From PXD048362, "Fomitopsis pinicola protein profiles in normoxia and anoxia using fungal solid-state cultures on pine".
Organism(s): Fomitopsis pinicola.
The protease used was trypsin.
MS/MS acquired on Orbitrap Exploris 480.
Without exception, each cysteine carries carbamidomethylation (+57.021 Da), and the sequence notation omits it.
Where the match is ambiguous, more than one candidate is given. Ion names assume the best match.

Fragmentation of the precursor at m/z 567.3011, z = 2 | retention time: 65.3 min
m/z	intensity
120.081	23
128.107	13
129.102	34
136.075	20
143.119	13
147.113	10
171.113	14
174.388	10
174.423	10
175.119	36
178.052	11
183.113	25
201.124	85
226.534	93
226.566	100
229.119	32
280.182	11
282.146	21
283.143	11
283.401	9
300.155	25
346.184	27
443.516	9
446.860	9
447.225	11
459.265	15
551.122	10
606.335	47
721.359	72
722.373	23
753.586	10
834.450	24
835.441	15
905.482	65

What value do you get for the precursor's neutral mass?
It comes to 1132.588 Da, via (m/z − 1.00728) × 2.

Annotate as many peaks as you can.
ion	m/z
immonium F	120.08
VA-CO internal	143.12
VA internal	171.11
y1+	175.12
a2+	201.12
b2+	229.12
b3-H2O+	282.15
b3+	300.16
y3+	346.18
ALDF internal	447.23
y4+	459.27
y5+	606.34
y6+	721.36
y7+	834.45
y8+	905.48

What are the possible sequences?
EVALDFIGNR (0.99)

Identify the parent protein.
DNA-directed RNA polymerase subunit beta (DAEQUDRAFT_807281, A0A165UJN6, Daedalea quercina), residues 335 to 344 (not unique: other genes encoding it, 1).

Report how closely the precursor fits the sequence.
The computed m/z is 567.3011; the error is therefore 0.0 ppm.

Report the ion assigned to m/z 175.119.
m/z 175.119 is assigned as y1+, that is, the last residue (R), charge 1+.

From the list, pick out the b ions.
b2 and b3.